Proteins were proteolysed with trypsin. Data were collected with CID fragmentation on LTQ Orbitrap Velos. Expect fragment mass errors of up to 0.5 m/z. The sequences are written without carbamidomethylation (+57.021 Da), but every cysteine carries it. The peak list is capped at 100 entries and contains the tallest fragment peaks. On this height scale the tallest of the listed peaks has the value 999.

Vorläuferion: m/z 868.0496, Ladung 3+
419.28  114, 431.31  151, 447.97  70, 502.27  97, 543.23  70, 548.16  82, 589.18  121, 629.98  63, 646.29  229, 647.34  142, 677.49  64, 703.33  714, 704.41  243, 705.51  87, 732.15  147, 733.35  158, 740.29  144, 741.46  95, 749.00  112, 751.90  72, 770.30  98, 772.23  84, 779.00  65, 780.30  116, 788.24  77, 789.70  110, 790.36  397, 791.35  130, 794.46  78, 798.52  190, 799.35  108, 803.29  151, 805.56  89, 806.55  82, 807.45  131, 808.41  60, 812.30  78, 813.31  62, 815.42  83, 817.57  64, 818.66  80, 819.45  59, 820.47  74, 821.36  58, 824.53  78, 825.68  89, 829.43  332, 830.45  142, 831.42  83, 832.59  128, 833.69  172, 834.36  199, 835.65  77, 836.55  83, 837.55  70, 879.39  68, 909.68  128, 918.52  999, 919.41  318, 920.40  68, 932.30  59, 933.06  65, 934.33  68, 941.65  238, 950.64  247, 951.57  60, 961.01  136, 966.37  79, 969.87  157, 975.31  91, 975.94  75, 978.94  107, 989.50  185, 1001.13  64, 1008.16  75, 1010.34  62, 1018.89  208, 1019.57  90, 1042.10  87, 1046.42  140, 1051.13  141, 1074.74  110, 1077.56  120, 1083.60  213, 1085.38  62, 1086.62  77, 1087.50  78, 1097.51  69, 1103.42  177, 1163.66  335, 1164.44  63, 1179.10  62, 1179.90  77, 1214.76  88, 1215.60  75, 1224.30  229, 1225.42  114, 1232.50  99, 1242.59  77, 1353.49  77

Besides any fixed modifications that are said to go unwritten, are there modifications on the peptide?
The answer is no.

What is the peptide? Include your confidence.
EFCESNPHIQQEGGAAGSGGSAGQAR
Probability correct: 99%

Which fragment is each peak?
431.31 (y4), 502.27 (y5), 548.16 (b4-18), 589.18 (y6), 646.29 (y7), 703.33 (y8), 704.41 (y8 13C), 779.00 (b13^2), 790.36 (y9), 791.35 (y9 13C), 807.45 (b14^2), 918.52 (y20^2 or y11), 950.64 (b18^2), 969.87 (b19-18^2), 978.94 (b19^2), 989.50 (y12), 1018.89 (y22^2), 1042.10 (b21-18^2), 1046.42 (y13), 1051.13 (b21^2), 1077.56 (b22-18^2), 1083.60 (y23^2), 1097.51 (b9-17), 1103.42 (y14), 1163.66 (y24^2), 1179.10 (b24^2), 1214.76 (b25^2), 1232.50 (y15), 1242.59 (b10), 1353.49 (b11-17)

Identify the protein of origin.
Chromodomain-helicase-DNA-binding protein Mi-2 homolog (Mi-2, O97159), residues 184 to 209; number of other genes with the same peptide: 1.

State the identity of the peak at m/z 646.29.
The signal at m/z 646.29 is annotated y7: the last 7 residues (GSAGQAR), charge 1+.